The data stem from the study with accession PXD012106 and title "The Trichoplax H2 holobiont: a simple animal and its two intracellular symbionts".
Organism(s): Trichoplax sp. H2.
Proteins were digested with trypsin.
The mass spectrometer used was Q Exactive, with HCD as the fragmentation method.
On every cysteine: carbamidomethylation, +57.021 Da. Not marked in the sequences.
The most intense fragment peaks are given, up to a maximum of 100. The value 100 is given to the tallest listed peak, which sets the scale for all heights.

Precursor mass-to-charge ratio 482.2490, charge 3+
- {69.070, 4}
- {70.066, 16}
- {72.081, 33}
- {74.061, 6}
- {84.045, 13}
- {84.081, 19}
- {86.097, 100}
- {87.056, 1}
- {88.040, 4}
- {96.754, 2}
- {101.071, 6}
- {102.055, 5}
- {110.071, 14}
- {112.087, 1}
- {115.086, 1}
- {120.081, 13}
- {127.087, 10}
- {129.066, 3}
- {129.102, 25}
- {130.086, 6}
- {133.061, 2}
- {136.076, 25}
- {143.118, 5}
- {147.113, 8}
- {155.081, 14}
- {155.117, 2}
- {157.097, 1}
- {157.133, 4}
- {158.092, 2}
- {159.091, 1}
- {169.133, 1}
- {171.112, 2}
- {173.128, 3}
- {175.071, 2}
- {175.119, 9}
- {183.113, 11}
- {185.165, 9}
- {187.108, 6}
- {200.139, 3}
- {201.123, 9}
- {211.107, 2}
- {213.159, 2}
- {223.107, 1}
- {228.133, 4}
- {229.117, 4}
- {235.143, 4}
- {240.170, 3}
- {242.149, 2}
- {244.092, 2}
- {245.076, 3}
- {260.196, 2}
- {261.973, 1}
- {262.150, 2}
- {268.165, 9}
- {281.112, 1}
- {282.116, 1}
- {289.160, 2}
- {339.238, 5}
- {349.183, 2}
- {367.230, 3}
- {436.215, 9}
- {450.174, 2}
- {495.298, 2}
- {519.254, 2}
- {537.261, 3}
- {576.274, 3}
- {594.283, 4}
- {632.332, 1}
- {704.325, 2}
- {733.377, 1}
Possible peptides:
- GPLVGAIDQGTSSSR: 0.99
Mods: none | Precursor mass error: -4.6 ppm | Explained intensity: 67% | Protein match: Probable glycerol kinase (TRIADDRAFT_20207, B3RIG4) | Protein positions: 6-20 | Order taken from the database: G1-P2, G5-Q9
Annotated peaks:
175.119: y1
262.150: y2
349.183: y3
436.215: y4
537.261: y5
594.283: y6
155.081: b2
268.165: b3
367.230: b4
158.092: y1-17
519.254: y5-18
576.274: y6-18
704.325: y7-18
127.087: a2
240.170: a3
339.238: a4
129.066: internal GA
129.102: internal VG-28
157.097: internal VG
175.071: internal SS
185.165: internal LV-28
201.123: internal ID-28
213.159: internal LV
228.133: internal VGA
229.117: internal ID
242.149: internal GAI
244.092: internal DQ
70.066: Imm-P
72.081: Imm-V
74.061: Imm-T
84.045: Imm-Q-17
86.097: Imm-L/I
88.040: Imm-D
101.071: Imm-Q
112.087: Imm-R-17